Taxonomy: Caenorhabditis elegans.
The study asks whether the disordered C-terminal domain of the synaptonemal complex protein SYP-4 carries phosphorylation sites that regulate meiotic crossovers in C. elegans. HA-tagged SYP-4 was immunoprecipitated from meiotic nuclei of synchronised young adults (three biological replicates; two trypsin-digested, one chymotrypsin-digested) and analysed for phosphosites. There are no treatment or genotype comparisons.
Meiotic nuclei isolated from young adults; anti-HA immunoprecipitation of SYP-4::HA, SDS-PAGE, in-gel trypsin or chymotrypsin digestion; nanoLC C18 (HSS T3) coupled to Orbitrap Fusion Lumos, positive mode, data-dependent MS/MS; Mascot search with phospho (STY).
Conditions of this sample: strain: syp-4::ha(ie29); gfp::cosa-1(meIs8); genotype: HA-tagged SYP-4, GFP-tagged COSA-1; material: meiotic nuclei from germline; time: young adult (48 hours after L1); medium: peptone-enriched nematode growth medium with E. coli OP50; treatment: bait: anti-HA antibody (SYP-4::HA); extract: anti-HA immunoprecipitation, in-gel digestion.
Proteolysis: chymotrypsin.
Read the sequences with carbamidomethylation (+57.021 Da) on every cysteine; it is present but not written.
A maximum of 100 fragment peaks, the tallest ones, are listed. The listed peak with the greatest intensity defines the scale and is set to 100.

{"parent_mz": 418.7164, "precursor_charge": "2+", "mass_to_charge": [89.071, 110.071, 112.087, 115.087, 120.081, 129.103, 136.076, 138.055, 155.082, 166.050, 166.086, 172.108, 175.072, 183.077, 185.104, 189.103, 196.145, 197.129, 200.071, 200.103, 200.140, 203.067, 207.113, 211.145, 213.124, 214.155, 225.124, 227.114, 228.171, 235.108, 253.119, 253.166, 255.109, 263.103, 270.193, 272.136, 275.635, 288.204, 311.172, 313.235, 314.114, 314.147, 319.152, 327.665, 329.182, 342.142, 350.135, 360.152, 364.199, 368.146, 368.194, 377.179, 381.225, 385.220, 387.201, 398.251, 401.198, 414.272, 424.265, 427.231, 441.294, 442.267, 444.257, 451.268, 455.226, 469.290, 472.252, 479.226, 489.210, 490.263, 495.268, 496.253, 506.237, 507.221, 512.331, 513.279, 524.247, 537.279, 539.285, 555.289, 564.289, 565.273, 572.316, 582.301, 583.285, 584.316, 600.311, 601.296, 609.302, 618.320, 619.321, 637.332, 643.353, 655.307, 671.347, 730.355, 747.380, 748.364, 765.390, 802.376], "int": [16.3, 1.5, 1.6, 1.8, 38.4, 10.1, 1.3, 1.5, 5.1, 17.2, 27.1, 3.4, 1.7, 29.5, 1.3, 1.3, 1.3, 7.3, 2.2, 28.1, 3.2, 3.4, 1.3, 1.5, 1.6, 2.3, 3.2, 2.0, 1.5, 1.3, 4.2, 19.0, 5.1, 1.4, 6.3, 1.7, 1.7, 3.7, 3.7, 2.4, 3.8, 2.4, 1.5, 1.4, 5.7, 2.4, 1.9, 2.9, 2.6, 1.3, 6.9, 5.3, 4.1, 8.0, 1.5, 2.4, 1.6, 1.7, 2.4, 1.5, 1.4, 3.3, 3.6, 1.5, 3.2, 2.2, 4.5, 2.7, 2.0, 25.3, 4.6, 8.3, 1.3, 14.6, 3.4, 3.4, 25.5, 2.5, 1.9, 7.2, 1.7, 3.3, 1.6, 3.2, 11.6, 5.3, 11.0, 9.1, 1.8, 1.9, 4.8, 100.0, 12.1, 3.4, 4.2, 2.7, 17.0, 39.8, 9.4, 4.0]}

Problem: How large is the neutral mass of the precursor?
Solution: Subtract 1.00728 from the m/z and multiply the result by 2: 835.418 Da.

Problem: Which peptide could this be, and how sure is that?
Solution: AQIRDSF
How sure: 99%

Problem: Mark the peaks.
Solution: [(112.087, "Imm-R-17"), (120.081, "Imm-F"), (166.086, "y1"), (172.108, "a2"), (175.072, "internal DS-28"), (183.077, "b2-17"), (200.103, "b2"), (203.067, "internal DS"), (235.108, "y2-18"), (253.119, "y2"), (270.193, "internal IR"), (272.136, "internal RD"), (327.665, "b6-17(2+)"), (350.135, "y3-18"), (368.146, "y3"), (385.220, "internal IRD"), (398.251, "internal QIR"), (441.294, "a4"), (469.290, "b4"), (472.252, "internal IRDS"), (506.237, "y4-18"), (507.221, "y4-17"), (513.279, "internal QIRD"), (524.247, "y4"), (584.316, "b5"), (619.321, "y5-18"), (637.332, "y5"), (643.353, "a6"), (671.347, "b6"), (747.380, "y6-18"), (748.364, "y6-17"), (765.390, "y6")]

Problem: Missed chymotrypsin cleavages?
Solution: No, none.

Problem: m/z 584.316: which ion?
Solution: Peak at m/z 584.316, assigned b5: the first 5 residues (AQIRD), charge 1+.